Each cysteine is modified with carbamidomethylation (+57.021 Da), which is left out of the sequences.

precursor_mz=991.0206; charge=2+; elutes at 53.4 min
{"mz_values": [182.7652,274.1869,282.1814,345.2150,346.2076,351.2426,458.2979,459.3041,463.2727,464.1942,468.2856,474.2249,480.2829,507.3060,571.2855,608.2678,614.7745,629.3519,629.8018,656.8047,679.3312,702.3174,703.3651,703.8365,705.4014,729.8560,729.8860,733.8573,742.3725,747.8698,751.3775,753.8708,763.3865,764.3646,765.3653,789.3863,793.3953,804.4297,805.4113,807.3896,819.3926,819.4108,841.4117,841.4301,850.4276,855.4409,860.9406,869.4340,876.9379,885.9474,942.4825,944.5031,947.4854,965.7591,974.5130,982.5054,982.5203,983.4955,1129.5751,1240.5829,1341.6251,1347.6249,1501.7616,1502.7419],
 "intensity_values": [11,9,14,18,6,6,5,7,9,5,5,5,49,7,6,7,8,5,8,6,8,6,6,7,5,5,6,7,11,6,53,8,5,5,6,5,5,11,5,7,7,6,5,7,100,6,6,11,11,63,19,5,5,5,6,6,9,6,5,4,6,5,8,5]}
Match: PIAPTPQFTSHCSVITPK [high]
Mods: only the fixed ones
Formula: C89H141N23O26S
Calculated monoisotopic mass: 1980.0139 Da
Matched intensity: 60%
Cleavages seen: 9 of 17
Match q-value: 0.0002
Precursor neutral mass: 1980.027 Da
Specificity: one end was not made by the enzyme
Order not fixed by the main ion series: P4-T5, P6-F8, T9-H11, C12-V14, P17-K18
Interpreted peaks:
345.2150  y3
458.2979  y4
804.4297  y7
1129.5751  y10
1501.7616  y13
751.3775  y13 2+
850.4276  y15 2+
885.9474  y16 2+
942.4825  y17 2+
282.1814  b3
480.2829  b5
869.4340  b16 2+
742.3725  y13-H2O 2+
793.3953  y14-NH3 2+
841.4301  y15-H2O 2+
876.9379  y16-H2O 2+
703.8365  b13-H2O 2+
982.5054  precursor-NH3 2+
571.2855  int(PTPQF)

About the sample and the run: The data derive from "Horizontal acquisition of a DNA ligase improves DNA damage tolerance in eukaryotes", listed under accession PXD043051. The material is from Adineta vaga. Digestion enzyme: trypsin. The peptides were measured on timsTOF Pro.